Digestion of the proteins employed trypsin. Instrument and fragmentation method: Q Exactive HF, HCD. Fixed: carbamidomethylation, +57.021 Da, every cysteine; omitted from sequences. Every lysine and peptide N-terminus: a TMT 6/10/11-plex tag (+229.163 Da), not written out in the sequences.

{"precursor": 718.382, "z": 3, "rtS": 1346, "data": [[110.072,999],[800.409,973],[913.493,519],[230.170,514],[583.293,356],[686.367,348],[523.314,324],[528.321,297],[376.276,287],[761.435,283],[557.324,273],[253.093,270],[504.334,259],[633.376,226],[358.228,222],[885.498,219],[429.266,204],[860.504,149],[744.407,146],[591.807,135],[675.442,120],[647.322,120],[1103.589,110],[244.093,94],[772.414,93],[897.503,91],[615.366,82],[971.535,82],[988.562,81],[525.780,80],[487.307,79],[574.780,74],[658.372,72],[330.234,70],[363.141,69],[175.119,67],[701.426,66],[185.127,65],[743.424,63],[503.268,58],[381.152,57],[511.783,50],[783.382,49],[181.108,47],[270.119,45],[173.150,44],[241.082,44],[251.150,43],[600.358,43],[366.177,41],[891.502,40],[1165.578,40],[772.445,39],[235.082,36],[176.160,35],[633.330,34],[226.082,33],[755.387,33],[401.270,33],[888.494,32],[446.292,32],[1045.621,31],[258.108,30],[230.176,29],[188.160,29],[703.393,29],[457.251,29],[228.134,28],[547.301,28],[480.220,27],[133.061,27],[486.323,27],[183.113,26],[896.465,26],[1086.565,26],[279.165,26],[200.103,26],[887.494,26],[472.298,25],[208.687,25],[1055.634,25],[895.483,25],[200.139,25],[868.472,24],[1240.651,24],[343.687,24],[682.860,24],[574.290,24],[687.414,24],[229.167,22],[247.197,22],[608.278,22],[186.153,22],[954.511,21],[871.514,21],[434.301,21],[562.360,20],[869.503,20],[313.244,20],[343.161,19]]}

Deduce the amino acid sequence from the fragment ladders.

The precursor m/z of 718.382 at charge 3+ translates to a neutral mass of 2152.124 Da.

y series, reading in from the C-terminus, initial value water plus a proton (19.018):
y1 376.276: +357.258 = K(+229.16)
y2 504.334: +128.058 = Q
y3 633.376: +129.042 = E
y4 761.435: +128.059 = Q
y5 860.504: +99.069 = V
y6 988.562: +128.058 = Q
y7 1103.589: +115.027 = D
y8 1240.651: +137.062 = H
Delta mass, final y ion to intact peptide (MH+): 912.48 = residues not identified by this step

b-ion ladder, read starting at the N-terminus, from a single proton (1.007):
b1 358.228: +357.221 = Q with the terminal +229.16
b2 429.266: +71.038 = A
b3 557.324: +128.058 = Q
b4 686.367: +129.043 = E
b5 800.409: +114.042 = N
b6 913.493: +113.084 = L/I
b8 1165.578: +252.085 = maybe D + H; order not shown

QAQENLHDQVQEQK is the matched peptide, and its calculated mass is 2152.128 Da. The masses do not tell L from I, so that choice is not read from the ladders.

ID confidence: almost certain
Annotated peaks:
* 110.072 = imm H
* 200.103 = internal-AQ
* 200.139 = internal-NL-CO
* 226.082 = internal-EN-H2O
* 228.134 = internal-NL
* 230.170 = intact tag
* 244.093 = internal-EN
* 251.150 = internal-LH
* 253.093 = internal-HD
* 258.108 = internal-QE
* 330.234 = a1
* 343.161 = internal-DQV
* 358.228 = b1
* 366.177 = internal-LHD
* 376.276 = y1
* 381.152 = internal-HDQ
* 401.270 = a2
* 429.266 = b2
* 480.220 = internal-NLHD
* 486.323 = y2-H2O
* 487.307 = y2-NH3
* 504.334 = y2
* 525.780 = b7++
* 557.324 = b3
* 574.290 = b8-H2O++
* 574.780 = b8-NH3++
* 583.293 = b8++
* 615.366 = y3-H2O
* 633.376 = y3
* 647.322 = b9++
* 658.372 = a4
* 686.367 = b4
* 743.424 = y4-H2O
* 744.407 = y4-NH3
* 761.435 = y4
* 772.414 = a5
* 783.382 = b5-NH3
* 800.409 = b5
* 860.504 = y5
* 885.498 = a6
* 895.483 = b6-H2O
* 896.465 = b6-NH3
* 913.493 = b6
* 971.535 = y6-NH3
* 988.562 = y6
* 1086.565 = y7-NH3
* 1103.589 = y7
* 1165.578 = b8
* 1240.651 = y8